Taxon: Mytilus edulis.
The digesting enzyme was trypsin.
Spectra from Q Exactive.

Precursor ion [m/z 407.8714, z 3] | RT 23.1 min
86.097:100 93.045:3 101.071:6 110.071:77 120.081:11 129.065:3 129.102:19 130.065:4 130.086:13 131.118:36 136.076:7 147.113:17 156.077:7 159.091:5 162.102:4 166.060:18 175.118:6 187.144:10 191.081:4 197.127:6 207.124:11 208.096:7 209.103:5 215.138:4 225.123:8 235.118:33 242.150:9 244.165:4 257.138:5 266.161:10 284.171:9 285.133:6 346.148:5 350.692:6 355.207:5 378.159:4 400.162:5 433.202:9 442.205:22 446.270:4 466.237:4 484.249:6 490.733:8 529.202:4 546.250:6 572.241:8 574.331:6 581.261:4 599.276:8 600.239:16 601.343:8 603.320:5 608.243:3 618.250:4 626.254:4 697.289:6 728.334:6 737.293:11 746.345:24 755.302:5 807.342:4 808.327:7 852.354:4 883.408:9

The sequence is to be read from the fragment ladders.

A neutral mass of 1220.592 Da follows from the precursor at m/z 407.8714 with charge 3+.

The y ions, taken from the C-terminus, build up from water plus a proton (19.018):
y1 147.113: +128.095 = K
y2 284.171: +137.058 = H
y3 355.207: +71.036 = A
y4 484.249: +129.042 = E
y5 599.276: +115.027 = D
y6 746.345: +147.069 = F
y7 883.408: +137.063 = H
End of the y ladder to MH+: 338.19 = a gap of unknown composition

These singly charged ions give only part of the sequence: <gap 338.19>HFDEAHK.

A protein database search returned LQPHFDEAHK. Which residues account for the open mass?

- LQP: calculated 338.195, observed 338.19
Whole peptide: calculated 1220.594 Da, measured 1220.592.

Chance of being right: 0.99
Fragment annotation: 86.097 is immonium L/I, 101.071 is immonium Q, 110.071 is immonium H, 120.081 is immonium F, 129.102 is y1-H2O, 130.086 is y1-NH3, 147.113 is y1, 207.124 is int PH-CO, 209.103 is int AH, 225.123 is b2-NH3, 235.118 is int PH, 242.150 is b2, 257.138 is int HF-CO, 266.161 is y2-H2O, 284.171 is y2, 285.133 is int HF, 355.207 is y3, 400.162 is int HFD, 433.202 is y7-H2O(2+), 442.205 is y7(2+), 466.237 is y4-H2O, 484.249 is y4, 490.733 is y8(2+), 529.202 is int HFDE, 546.250 is y9-NH3(2+), 581.261 is y5-H2O, 599.276 is y5, 626.254 is int PHFDE, 697.289 is int PHFDEA, 728.334 is y6-H2O, 746.345 is y6, 883.408 is y7